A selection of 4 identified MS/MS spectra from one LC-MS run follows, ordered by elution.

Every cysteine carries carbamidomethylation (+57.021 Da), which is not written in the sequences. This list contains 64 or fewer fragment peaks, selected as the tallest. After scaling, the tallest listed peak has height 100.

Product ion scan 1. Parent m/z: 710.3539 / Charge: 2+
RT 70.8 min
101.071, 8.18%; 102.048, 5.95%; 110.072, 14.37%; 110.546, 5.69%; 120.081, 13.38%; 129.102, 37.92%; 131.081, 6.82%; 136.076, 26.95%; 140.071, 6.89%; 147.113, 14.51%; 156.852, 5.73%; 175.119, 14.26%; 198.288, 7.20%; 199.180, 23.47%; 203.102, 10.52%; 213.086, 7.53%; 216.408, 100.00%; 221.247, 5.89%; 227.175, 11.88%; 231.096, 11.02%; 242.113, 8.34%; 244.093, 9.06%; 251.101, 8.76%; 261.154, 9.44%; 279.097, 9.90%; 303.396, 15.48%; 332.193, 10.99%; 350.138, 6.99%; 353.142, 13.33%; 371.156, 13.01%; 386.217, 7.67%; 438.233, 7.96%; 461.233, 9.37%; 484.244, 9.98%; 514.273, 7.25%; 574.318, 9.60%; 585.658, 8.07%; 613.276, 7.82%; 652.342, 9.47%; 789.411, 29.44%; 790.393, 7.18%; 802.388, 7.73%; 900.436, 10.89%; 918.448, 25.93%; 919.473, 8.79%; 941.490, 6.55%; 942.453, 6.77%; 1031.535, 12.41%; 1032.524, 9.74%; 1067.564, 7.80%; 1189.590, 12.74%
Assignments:
ion	m/z
immonium Q	101.071
y1-18	129.102
y1	147.113
a2	203.102
b2-18	213.086
b2	231.096
y2	261.154
y3	332.193
b4-18	371.156
y4	461.233
b5-18	484.244
y5	574.318
b6-18	613.276
y7	789.411
y8-18	900.436
y8	918.448
b9-17	942.453
y9	1031.535
y11	1189.590
Peptide candidates: {"ETGTLESQLEANK": "99%"}

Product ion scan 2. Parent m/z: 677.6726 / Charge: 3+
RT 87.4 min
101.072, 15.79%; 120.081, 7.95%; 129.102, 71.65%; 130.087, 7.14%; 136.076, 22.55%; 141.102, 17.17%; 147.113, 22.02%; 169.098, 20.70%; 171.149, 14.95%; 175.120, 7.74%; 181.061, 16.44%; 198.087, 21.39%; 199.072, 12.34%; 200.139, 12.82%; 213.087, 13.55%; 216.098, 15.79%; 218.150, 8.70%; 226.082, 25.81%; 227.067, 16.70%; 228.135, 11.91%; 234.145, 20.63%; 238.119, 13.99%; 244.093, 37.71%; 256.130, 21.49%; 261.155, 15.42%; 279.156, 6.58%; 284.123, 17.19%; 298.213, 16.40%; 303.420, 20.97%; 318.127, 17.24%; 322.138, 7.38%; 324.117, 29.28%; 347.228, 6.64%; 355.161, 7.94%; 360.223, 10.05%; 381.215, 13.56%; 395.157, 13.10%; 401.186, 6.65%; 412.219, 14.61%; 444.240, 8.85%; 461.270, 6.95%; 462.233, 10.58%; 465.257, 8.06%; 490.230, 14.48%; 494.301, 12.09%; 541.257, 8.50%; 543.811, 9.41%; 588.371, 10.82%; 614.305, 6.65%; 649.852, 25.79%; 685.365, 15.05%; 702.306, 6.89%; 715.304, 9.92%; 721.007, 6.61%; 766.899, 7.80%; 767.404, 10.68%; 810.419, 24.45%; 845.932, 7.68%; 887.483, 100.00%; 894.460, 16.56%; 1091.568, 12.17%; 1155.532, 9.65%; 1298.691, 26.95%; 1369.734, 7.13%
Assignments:
ion	m/z
a1	101.072
y1-18	129.102
y1-17	130.087
immonium Y	136.076
internal PA-28	141.102
y1	147.113
internal PA	169.098
internal AK	200.139
internal DP	213.087
a2	216.098
b2-18	226.082
b2-17	227.067
y2	234.145
internal PAS-18	238.119
b2	244.093
internal PAS	256.130
internal DPA	284.123
internal ASY	322.138
b3-17	324.117
y3	347.228
internal APDA	355.161
b4-17	395.157
internal PDAK	412.219
y8(2+)	444.240
internal PASYA	490.230
y10(2+)	543.811
y5	588.371
y12(2+)	649.852
y13(2+)	685.365
b7-18	715.304
y14(2+)	766.899
y14(2+) iso1	767.404
y15(2+)	810.419
y16(2+)	845.932
y8	887.483
y17(2+)	894.460
y12	1298.691
y13	1369.734
Peptide candidates: {"QDPASYAPDAKPSDLQLSK": "99%"}

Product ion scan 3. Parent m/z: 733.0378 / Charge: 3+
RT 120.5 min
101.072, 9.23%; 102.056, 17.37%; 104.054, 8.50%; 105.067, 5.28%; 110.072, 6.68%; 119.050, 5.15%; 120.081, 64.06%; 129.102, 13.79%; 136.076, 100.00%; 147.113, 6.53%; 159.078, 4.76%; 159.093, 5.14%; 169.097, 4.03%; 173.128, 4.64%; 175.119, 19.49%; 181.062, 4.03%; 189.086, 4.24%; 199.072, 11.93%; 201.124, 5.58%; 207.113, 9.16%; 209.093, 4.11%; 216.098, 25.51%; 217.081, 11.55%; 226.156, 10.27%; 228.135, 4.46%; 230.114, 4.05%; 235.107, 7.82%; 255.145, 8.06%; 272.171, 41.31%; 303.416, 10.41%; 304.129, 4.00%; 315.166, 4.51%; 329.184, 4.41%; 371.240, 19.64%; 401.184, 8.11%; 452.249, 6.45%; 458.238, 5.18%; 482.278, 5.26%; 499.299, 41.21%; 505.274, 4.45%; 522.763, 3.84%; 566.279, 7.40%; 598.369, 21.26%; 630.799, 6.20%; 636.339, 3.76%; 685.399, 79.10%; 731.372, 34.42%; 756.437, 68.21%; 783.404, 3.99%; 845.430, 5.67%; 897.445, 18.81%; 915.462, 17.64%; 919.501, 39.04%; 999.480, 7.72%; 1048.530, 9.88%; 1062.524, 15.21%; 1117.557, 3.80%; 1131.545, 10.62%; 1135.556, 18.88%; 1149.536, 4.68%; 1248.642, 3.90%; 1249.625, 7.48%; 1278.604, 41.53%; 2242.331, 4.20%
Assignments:
ion	m/z
immonium Q	101.072
immonium E	102.056
immonium F	120.081
immonium Y	136.076
internal AS	159.078
internal PA	169.097
y1	175.119
internal SE-28	189.086
internal SE-18	199.072
internal SF-28	207.113
b2	209.093
internal SE	217.081
internal PK	226.156
internal VQ	228.135
internal SF	235.107
y2-17	255.145
y2	272.171
internal SVQ	315.166
y3	371.240
internal PKPE	452.249
b9(2+)	458.238
y4-17	482.278
y4	499.299
b5	505.274
b10-18(2+)	522.763
b11-18(2+)	566.279
y5	598.369
b12-18(2+)	630.799
internal PKPEPS	636.339
y6	685.399
b7	731.372
y7	756.437
b9-18	897.445
b9	915.462
y8	919.501
y9	1048.530
b10	1062.524
y10-18	1117.557
b11-18	1131.545
b12	1278.604
Peptide candidates: {"[Gln->pyro-Glu]-QPAPKPEPSFSEYASVQVPR": "99%"}

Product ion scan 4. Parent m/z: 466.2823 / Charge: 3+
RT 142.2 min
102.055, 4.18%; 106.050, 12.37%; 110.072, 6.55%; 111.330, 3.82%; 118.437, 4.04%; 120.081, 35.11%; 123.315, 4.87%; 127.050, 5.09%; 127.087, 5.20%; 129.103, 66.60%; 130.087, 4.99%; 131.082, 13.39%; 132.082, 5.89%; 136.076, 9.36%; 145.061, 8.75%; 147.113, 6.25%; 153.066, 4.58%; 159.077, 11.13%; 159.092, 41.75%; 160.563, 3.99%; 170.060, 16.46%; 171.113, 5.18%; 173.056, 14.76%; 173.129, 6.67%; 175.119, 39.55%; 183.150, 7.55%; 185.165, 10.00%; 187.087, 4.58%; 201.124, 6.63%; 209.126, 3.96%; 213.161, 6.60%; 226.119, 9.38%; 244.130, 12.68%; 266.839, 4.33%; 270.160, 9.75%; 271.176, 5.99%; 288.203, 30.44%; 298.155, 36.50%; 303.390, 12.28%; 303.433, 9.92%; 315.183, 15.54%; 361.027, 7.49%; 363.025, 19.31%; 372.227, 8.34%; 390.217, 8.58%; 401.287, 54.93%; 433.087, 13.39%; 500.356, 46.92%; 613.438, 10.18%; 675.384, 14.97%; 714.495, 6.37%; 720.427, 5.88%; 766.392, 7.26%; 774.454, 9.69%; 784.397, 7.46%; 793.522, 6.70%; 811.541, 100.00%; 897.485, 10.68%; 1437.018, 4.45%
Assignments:
ion	m/z
a2	145.061
immonium W	159.092
b2	173.056
y1	175.119
internal LV-28	185.165
internal LV	213.161
a3	244.130
y2-17	271.176
y2	288.203
internal WK	315.183
y3	401.287
y4	500.356
y5	613.438
y6	714.495
b7-18	766.392
b7	784.397
y7	811.541
b8	897.485
Peptide candidates: {"DGVWKPTLVILR": "99%"}

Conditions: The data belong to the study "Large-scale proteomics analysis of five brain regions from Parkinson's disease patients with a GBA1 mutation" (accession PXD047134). Species: Homo sapiens. Recorded for this sample: material: brain tissue; clinical group: idiopathic Parkinson's disease. The protein sample was treated with trypsin for digestion. Fragment spectra were generated by HCD and measured on Q Exactive HF.